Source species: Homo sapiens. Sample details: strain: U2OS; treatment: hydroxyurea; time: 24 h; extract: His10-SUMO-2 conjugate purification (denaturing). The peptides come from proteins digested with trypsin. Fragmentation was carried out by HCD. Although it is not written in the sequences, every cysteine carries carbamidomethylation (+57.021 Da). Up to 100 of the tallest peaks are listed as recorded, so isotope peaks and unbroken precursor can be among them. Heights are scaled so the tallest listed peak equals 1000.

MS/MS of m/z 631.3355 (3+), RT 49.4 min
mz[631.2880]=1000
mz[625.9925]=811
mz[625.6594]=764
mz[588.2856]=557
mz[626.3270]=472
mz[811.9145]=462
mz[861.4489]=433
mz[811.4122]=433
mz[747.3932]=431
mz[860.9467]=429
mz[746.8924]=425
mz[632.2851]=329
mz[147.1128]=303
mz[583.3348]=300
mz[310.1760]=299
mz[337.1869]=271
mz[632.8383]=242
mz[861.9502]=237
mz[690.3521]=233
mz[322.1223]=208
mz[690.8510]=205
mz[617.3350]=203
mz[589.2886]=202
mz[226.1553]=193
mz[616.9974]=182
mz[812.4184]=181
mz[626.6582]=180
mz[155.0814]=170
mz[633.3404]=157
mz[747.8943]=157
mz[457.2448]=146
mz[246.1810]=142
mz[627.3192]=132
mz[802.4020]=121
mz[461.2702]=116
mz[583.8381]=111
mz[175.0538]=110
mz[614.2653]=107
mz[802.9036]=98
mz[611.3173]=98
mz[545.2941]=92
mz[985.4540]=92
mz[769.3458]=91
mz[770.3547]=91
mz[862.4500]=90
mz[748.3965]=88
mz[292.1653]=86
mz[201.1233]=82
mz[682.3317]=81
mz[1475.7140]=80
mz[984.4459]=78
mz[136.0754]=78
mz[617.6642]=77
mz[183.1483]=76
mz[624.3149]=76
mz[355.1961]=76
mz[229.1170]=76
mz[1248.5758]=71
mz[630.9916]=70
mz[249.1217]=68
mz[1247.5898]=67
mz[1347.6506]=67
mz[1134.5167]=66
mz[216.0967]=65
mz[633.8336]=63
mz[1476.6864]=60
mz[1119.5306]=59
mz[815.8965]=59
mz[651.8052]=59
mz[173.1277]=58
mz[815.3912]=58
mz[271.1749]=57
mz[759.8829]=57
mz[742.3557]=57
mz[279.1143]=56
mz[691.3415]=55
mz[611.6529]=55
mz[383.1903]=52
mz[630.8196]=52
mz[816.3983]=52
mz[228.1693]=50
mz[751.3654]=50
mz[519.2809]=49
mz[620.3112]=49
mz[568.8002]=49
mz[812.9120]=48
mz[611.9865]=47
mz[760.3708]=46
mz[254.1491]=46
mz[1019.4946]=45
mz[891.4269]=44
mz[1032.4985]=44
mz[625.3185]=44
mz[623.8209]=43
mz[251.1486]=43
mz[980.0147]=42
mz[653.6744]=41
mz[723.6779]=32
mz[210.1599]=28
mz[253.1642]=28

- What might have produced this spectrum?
  (+43.01)-KVELDQYRENISQVK - 99%

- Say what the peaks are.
  imm Y 136.0754
y1 147.1128
y2-H2O 228.1693
y2 246.1810
b2-H2O 253.1642
b2-NH3 254.1491
b2 271.1749
b3-NH3 383.1903
y4 461.2702
y9(2+) 568.8002
y10-H2O(2+) 623.8209
y10-NH3(2+) 624.3149
parent-NH3(3+) 625.6594
parent-NH3(3+)+i 625.9925
parent-NH3(3+)+2i 626.3270
parent-NH3(3+)+3i 626.6582
y11(2+) 690.3521
y11(2+)+i 690.8510
y12(2+) 746.8924
y12(2+)+i 747.3932
y12(2+)+2i 747.8943
y12(2+)+3i 748.3965
b12-NH3(2+) 751.3654
b12(2+) 759.8829
y13-H2O(2+) 802.4020
y13-H2O(2+)+i 802.9036
y13(2+) 811.4122
y13(2+)+i 811.9145
y13(2+)+2i 812.4184
b13-NH3(2+) 815.3912
b13-NH3(2+)+i 815.8965
b13-NH3(2+)+2i 816.3983
y14(2+) 860.9467
y14(2+)+i 861.4489
y14(2+)+2i 861.9502
y14(2+)+3i 862.4500

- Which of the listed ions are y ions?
  y1, y2, y4, y9, y11, y12, y13 and y14.

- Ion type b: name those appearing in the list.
  b2 and b12.